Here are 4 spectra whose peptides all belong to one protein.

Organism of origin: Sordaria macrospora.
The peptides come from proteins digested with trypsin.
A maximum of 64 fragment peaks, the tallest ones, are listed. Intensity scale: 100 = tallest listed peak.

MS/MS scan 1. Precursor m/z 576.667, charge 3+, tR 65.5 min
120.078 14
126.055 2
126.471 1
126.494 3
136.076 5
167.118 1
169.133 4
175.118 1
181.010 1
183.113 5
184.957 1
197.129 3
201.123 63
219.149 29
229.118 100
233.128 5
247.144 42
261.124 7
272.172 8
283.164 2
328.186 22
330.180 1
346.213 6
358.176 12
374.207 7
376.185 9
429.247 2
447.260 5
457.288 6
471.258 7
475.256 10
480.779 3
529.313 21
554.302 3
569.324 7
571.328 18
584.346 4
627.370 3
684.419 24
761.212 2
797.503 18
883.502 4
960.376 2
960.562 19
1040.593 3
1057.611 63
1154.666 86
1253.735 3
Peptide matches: {"VEVFVPPYLLNGKPR": 0.99}
Interpreted peaks:
229.12	b2
1154.67	y10
201.12	a2
1057.61	y9
247.14	int VF
219.15	int VF-CO
684.42	y6
328.19	b3
529.31	y9^2
960.56	y8
797.50	y7
571.33	y5
358.18	int PPY
475.26	b4
376.19	int EVF
272.17	y2
261.12	int PY
471.26	int PPYL
374.21	int PYL
569.32	y10-NH3^2
457.29	y4
346.21	int VFV
136.08	Y immonium
233.13	int PY-CO
447.26	a4
169.13	int VP-CO
584.35	int PPYLL
1253.74	y11
480.78	y8^2
197.13	int VP
627.37	y11^2
554.30	y5-NH3
1040.59	y9-NH3
175.12	y1

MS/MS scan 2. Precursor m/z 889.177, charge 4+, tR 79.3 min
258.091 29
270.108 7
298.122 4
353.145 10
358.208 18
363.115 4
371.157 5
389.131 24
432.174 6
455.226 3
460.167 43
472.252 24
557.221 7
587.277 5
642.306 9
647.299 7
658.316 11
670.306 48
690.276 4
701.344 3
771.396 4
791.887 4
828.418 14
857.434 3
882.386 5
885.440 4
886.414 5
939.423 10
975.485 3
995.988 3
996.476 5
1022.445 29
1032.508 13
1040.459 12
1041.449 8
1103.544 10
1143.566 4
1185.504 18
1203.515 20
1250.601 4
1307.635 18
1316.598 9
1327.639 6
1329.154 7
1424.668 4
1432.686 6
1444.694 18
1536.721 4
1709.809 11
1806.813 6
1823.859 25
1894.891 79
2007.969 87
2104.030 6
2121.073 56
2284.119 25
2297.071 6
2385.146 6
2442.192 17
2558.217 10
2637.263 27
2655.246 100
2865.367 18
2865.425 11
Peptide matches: {"VMPC[Carbamidomethyl]MAPLPDGTYLIANGAHHGFAGFGLAN[Deamidated]NPNK": 0.98}
Interpreted peaks:
2007.97	y20
1894.89	y19
2121.07	y21
670.31	int PC[Carbamidomethyl]MAPL
460.17	int PC[Carbamidomethyl]MA
258.09	int PC[Carbamidomethyl]
2637.26	y26-NH3
2284.12	y22
1823.86	y18
472.25	y4
389.13	int MPC[Carbamidomethyl]
1307.64	y13
358.21	y3
1444.69	y14
2442.19	y24
828.42	y8
1032.51	y10
1709.81	y17
658.32	y6
1103.54	y11
270.11	int PDG
647.30	int PDGTYL
557.22	int PC[Carbamidomethyl]MAP
2104.03	y21-NH3
1806.81	y18-NH3
2385.15	y23
1327.64	y26^2
371.16	int PDGT
587.28	y5
690.28	b6
363.12	int C[Carbamidomethyl]MA
771.40	y7
1250.60	y12
455.23	y4-NH3
975.49	y9

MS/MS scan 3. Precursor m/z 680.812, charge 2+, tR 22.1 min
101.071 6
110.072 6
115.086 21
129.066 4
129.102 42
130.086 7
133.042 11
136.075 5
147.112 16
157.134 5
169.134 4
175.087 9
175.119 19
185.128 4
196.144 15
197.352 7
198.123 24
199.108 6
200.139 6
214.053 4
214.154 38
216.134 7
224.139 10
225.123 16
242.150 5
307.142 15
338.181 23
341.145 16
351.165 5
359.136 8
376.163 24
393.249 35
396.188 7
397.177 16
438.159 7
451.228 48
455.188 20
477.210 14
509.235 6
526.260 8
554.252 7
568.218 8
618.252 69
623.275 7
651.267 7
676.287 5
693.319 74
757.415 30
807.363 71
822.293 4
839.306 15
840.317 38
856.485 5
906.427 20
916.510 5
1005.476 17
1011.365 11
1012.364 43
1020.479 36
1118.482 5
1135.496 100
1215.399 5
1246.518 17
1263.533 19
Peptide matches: {"PQDNVNPEEYR": 0.99}
Interpreted peaks:
1135.50	y9
693.32	y5
807.36	y6
1020.48	y8
198.12	a2
338.18	y2
906.43	y7
455.19	b4
175.12	y1
1246.52	y10-NH3
341.15	b3
526.26	a5
623.28	y10-H2O^2
554.25	b5
651.27	b6-NH3
438.16	b4-NH3
101.07	Q immonium
1118.48	y9-NH3
136.08	Y immonium
676.29	y5-NH3

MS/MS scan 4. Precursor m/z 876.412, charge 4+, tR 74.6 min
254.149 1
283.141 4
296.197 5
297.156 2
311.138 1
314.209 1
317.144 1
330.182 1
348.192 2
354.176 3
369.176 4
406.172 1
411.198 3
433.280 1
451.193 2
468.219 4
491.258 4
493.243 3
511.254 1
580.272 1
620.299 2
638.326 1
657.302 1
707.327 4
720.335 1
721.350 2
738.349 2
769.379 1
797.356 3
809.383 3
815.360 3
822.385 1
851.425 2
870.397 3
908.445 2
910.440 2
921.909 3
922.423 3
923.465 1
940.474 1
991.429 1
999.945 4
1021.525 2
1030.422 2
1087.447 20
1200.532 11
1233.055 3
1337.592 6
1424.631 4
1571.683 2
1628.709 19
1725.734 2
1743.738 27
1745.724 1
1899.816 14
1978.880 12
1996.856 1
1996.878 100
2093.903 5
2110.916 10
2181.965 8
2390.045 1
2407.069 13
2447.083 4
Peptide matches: {"LSIFYSSAAVGPQANPGVN[Deamidated]GFSHLGC[Carbamidomethyl]YSEGTTGR": 0.95}
Interpreted peaks:
1996.88	y19
1743.74	y16
1087.45	y10
1628.71	y15
1899.82	y18
2407.07	y23
1978.88	y19-H2O
1200.53	y11
2110.92	y20
2181.97	y21
1337.59	y12
296.20	b3-H2O
2093.90	y20-NH3
283.14	int GPQ
1424.63	y13
369.18	int PGVN[Deamidated]
491.26	y5
707.33	y7
2447.08	y24-NH3
870.40	y8
354.18	int GPQA
411.20	int PQAN
921.91	y17^2
297.16	int PQA
1725.73	y16-H2O
1030.42	y9
620.30	y6
851.43	b8-H2O
1571.68	y14
1021.53	b10-H2O
348.19	int SIF
2390.05	y23-NH3
254.15	int VGP
311.14	int FY
940.47	b9
330.18	int SIF-H2O
511.25	int SIFY
314.21	b3
317.14	int SSAA

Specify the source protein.
WSC domain-containing protein (SMACR_04850, A0A8S8ZXU5).

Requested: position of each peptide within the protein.
LSIFYSSAAVGPQANPGVNGFSHLGCYSEGTTGR (120-153), VMPCMAPLPDGTYLIANGAHHGFAGFGLANNPNK (674-707), PQDNVNPEEYR (753-763), VEVFVPPYLLNGKPR (764-778).

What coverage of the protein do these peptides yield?
94 of 895 residues (11%).